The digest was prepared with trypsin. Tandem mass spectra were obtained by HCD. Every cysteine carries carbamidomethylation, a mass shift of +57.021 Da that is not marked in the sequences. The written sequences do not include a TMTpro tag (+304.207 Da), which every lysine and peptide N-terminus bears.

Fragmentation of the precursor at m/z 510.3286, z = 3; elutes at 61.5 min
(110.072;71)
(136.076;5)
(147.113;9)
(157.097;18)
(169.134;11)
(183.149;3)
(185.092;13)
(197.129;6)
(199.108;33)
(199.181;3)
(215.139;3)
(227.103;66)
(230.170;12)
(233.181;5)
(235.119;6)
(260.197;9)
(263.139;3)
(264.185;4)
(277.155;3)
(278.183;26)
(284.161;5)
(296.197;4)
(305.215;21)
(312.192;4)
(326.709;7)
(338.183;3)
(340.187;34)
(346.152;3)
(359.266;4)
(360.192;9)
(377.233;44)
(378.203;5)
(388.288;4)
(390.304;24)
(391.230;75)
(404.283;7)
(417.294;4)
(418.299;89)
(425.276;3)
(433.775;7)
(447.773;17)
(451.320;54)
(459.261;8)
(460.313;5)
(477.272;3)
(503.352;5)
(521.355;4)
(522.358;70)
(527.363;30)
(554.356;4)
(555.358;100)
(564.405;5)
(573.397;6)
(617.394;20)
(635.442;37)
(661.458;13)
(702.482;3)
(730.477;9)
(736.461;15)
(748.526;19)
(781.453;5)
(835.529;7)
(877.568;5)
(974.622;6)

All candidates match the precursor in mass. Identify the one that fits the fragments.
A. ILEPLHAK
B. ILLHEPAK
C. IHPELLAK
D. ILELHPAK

Answer: C
How many b and y ions match? 3 for A, 3 for B, 13 for C and 3 for D.

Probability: 0.99
Labelled peaks: 110.072 is imm. H; 199.108 is internal PE-CO; 227.103 is internal PE; 235.119 is internal HP; 278.183 is b2^2; 305.215 is intact tag; 326.709 is b3^2; 340.187 is internal PEL; 390.304 is a1; 391.230 is b4^2; 418.299 is b1; 447.773 is b5^2; 451.320 is y1; 522.358 is y2; 527.363 is a2; 555.358 is b2; 635.442 is y3; 748.526 is y4; 781.453 is b4; 877.568 is y5; 974.622 is y6